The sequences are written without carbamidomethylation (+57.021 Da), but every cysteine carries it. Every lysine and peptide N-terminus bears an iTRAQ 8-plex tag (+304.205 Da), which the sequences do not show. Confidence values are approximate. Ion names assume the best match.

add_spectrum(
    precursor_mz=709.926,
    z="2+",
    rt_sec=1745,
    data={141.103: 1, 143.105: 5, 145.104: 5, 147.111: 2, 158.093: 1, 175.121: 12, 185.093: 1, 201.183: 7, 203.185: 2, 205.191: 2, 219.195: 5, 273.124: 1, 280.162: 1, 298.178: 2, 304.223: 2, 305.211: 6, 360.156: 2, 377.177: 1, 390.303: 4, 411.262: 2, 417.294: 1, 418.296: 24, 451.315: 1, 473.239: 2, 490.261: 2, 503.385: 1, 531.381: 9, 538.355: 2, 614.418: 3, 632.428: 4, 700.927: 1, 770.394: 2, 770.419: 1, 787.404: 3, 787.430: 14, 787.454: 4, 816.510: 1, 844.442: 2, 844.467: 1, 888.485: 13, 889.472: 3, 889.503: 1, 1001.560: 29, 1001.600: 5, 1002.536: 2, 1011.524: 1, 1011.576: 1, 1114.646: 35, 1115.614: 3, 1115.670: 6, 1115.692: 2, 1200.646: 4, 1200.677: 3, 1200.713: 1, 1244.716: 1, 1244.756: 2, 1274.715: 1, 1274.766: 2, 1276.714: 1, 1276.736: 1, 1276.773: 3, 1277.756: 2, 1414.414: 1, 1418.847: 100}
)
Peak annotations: 175.121 = y(1)+ +R | 377.177 = y(3)+ +SD | 490.261 = y(4)+ +L | 787.430 = y(7)+ +PSI | 888.485 = y(8)+ +T | 1001.560 = y(9)+ +I | 418.296 = b(1)+ +L | 531.381 = b(2)+ +I | 632.428 = b(3)+ +T | 816.510 = b(5)+ +PS | 158.093 = y(1)-NH3+ | 473.239 = y(4)-NH3+ | 614.418 = b(3)-H2O+ | 390.303 = a(1)+ | 503.385 = a(2)+ | 700.927 = precursor-H2O++ | 1418.847 = precursor+ | 298.178 = internal PSI | 411.262 = internal PSIL | 305.211 = intact tag
Interpretation: LITPSILSDR, probability 0.99
Chemical formula: C56[13C]7H111N16[15N]O19
Monoisotopic mass: 1417.8447 Da
Bond coverage: 7 of 9

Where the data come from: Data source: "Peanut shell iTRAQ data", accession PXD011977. The sample originates from Arachis hypogaea. Sample conditions: run type: fraction series; material: shell; extract: high-pH reversed-phase peptide fraction; itraq channels: mixed treatment conditions. Protease: trypsin. These spectra were measured on TripleTOF 5600.